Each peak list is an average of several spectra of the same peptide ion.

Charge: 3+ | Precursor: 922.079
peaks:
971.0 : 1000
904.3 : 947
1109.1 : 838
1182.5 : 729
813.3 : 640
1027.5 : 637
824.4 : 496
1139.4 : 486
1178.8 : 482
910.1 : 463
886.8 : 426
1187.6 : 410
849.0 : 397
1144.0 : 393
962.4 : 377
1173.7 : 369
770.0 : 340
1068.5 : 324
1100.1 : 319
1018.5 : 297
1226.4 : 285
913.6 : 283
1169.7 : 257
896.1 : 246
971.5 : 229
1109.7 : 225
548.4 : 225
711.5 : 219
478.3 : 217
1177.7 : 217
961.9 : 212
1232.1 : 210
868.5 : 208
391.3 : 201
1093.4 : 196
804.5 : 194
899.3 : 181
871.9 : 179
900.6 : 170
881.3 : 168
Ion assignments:
971.0: y19++
1109.1: y21++
1182.5: y22++
813.3: y16++
1027.5: y20++
824.4: b7
1139.4: b10
1187.6: b23++
849.0: y17++
1144.0: b22++
770.0: y15++
1068.5: b9
1018.5: y20-H2O++
1226.4: b11
913.6: y18++
548.4: b5
711.5: b6
478.3: y4
961.9: y19-H2O++
1232.1: y23++
391.3: y3
1093.4: b21++
804.5: y16-H2O++
871.9: b16++
900.6: b17++
Proposed sequence: SDVVFYIDEASGNDETGNGSQTSPFK
Estimated confidence: fairly confident
Other contenders: none
Elemental formula: C118H174N30O47
Explained intensity: 65%
Bonds covered: 14 of 25
Taxon: Schizosaccharomyces pombe
Order taken from the database: S1-V3, G12-T16, N18-Q21, P24-K26

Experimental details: organism=Schizosaccharomyces pombe. Fragmentation by CID. Fragment masses are of low resolution, good to about 0.5 m/z.